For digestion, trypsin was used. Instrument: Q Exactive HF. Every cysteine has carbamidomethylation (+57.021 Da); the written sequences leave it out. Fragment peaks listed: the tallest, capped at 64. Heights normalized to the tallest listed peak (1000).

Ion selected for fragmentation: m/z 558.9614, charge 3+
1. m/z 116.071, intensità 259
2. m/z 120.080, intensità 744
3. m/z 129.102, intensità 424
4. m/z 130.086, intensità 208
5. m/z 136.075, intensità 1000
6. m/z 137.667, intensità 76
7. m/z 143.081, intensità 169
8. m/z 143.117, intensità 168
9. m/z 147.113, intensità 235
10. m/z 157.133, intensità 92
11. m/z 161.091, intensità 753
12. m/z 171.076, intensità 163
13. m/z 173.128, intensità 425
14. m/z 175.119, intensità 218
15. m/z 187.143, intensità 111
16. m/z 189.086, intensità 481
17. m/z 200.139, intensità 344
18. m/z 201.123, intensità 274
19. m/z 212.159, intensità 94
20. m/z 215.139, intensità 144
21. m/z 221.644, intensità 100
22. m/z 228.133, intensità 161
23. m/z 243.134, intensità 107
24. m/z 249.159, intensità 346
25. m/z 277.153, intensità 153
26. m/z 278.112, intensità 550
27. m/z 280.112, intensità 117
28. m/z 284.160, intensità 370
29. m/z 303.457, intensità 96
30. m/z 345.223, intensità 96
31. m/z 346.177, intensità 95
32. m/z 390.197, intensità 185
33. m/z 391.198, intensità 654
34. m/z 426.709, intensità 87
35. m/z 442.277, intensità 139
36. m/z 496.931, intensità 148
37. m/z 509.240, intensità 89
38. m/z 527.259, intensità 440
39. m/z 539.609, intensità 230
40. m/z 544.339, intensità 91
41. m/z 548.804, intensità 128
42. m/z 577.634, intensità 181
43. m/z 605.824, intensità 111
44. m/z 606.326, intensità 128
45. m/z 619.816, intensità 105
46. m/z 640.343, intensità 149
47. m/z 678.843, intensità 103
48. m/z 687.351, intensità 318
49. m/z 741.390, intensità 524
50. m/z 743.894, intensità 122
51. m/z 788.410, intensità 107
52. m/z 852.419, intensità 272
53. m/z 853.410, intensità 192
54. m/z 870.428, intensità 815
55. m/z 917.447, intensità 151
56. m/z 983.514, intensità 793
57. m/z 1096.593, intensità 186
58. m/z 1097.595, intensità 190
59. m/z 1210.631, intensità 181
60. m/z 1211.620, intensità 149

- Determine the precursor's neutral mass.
  Neutral mass = 3 × (m/z − 1.00728) = 1673.862 Da.

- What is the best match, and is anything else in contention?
  TSLYNLLETLHNEK
Certainty: 0.99

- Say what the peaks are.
  129.102 (y1-H2O) | 130.086 (y1-NH3) | 136.075 (imm Y) | 147.113 (y1) | 161.091 (a2) | 171.076 (b2-H2O) | 173.128 (internal SL-CO) | 187.143 (internal TL-CO) | 189.086 (b2) | 200.139 (internal NL-CO) | 201.123 (internal SL) | 215.139 (internal TL) | 228.133 (internal NL) | 243.134 (internal LE) | 249.159 (internal LY-CO) | 277.153 (internal LY) | 278.112 (internal YN) | 284.160 (b3-H2O) | 390.197 (y3) | 391.198 (internal LYN) | 426.709 (y7-H2O^2) | 509.240 (y4-H2O) | 527.259 (y4) | 548.804 (y9^2) | 605.824 (y10^2) | 606.326 (y10^2+i) | 640.343 (y5) | 678.843 (y11-NH3^2) | 687.351 (y11^2) | 741.390 (y6) | 743.894 (y12^2) | 788.410 (b7-NH3) | 852.419 (y7-H2O) | 853.410 (y7-NH3) | 870.428 (y7) | 917.447 (b8-NH3) | 983.514 (y8) | 1096.593 (y9) | 1097.595 (y9+i) | 1210.631 (y10)

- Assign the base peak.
  At m/z 136.075: imm Y, corresponding to the immonium ion of tyrosine.

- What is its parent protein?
  OhrR (BATR1942_04265, A0ABN3Z8B6), residues 136 to 149.